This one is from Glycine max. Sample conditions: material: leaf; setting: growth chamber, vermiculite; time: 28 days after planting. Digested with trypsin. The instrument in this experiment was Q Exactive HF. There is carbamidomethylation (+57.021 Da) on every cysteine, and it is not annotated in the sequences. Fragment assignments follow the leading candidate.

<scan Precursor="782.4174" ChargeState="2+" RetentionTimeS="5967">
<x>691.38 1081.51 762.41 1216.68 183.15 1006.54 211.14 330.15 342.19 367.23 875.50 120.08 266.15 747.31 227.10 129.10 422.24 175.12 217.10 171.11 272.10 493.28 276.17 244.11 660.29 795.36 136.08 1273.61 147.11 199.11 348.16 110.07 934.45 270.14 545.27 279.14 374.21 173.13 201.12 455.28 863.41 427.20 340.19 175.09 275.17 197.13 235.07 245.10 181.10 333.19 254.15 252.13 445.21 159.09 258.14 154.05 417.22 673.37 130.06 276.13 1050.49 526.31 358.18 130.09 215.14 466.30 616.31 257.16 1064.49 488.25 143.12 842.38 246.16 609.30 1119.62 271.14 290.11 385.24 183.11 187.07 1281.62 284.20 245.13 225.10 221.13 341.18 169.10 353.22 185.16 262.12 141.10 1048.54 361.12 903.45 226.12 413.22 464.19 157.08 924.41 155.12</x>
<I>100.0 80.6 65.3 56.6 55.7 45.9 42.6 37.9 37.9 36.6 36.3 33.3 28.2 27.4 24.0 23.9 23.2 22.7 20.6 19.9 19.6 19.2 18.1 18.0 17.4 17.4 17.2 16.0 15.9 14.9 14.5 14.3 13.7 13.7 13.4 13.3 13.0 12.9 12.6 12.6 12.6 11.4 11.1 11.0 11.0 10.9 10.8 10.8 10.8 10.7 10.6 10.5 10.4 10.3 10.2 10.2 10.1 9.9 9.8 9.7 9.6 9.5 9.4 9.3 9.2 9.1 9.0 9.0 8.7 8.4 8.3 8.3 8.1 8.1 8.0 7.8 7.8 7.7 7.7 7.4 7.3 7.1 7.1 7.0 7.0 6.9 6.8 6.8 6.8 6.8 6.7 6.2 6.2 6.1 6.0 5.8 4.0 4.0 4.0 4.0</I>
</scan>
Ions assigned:
- 147.11: y1 +K
- 275.17: y2 +Q
- 422.24: y3 +F
- 493.28: y4 +A
- 691.38: y6 +PT
- 762.41: y7 +A
- 875.50: y8 +I
- 1006.54: y9 +M
- 1119.62: y10 +I
- 1216.68: y11 +P
- 201.12: b2 +IS
- 348.16: b3 +M(+15.99)
- 445.21: b4 +P
- 129.10: y1-H2O
- 130.09: y1-NH3
- 257.16: y2-H2O
- 258.14: y2-NH3
- 673.37: y6-H2O
- 183.11: b2-H2O
- 330.15: b3-H2O
- 427.20: b4-H2O
- 173.13: a2
- 417.22: a4
- 252.13: internal APT-H2O
- 270.14: internal APT
- 341.18: internal APTA
- 342.19: internal PIM
- 358.18: internal M(+15.99)PI
- 526.31: internal PIMIA
- 545.27: internal PTAFQ
- 120.08: immonium F
Sequence: ISM(+15.99)PIMIAPTAFQK [0.99]
PTMs: oxidation on M3
Molecular formula: C71H118N16O19S2
Theoretical neutral mass: 1562.8201 Da